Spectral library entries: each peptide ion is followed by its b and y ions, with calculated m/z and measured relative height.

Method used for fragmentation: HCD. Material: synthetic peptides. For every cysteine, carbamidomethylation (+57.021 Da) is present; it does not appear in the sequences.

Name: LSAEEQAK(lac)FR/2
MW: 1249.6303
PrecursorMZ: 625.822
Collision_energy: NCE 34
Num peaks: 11
175.119 87 y1
201.123 39 b2
272.160 31 b3
322.187 48 y2
522.303 39 y3
593.341 69 y4
721.399 58 y5
850.442 99 y6
979.484 100 y7
1050.521 88 y8
1137.553 80 y9

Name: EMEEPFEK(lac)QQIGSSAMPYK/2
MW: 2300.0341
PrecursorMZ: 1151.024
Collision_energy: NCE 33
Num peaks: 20
147.113 15 y1
261.090 15 b2
310.176 17 y2
390.133 13 b3
407.229 100 y3
519.176 6 b4
538.269 22 y4
605.300 8 y11^2+
609.307 7 y5
696.339 6 y6
763.297 5 b6
783.371 8 y7
840.392 48 y8
891.940 13 y15^2+
953.476 23 y9
1081.535 22 y10
1209.593 22 y11
1409.709 16 y12
1538.752 11 y13
1782.873 15 y15

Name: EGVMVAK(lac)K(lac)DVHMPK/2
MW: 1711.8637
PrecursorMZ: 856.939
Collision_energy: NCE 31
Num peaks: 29
147.113 30 y1
187.071 26 b2
244.166 100 y2
286.140 52 b3
375.206 13 y3
394.205 2 b7^2+
417.180 20 b4
494.263 2 b8^2+
512.265 21 y4
516.249 15 b5
563.800 5 y8^2+
587.286 6 b6
599.318 11 y9^2+
611.333 17 y5
648.853 7 y10^2+
714.373 26 y11^2+
726.360 14 y6
735.360 2 b12^2+
763.907 1 y12^2+
787.402 5 b7
926.476 22 y7
987.518 6 b8
1126.593 12 y8
1197.630 46 y9
1296.698 15 y10
1338.672 5 b11
1427.739 10 y11
1469.713 9 b12
1526.807 1 y12

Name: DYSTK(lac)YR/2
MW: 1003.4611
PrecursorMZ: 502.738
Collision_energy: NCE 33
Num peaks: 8
175.119 18 y1
279.098 10 b2
320.177 2 y4^2+
338.182 13 y2
366.130 1 b3
538.298 18 y3
639.346 27 y4
726.378 100 y5

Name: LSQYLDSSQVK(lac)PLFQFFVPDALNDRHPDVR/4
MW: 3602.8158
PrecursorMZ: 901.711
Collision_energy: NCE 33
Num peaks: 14
175.119 68 y1
201.123 29 b2
274.187 100 y2
329.182 31 b3
486.267 15 y4
596.813 21 y10^2+
605.329 37 b5
702.853 30 y12^2+
779.427 19 y6
899.455 28 y15^2+
994.506 36 b25^3+
1037.019 30 y17^2+
1142.087 62 y19^2+
1192.618 23 y10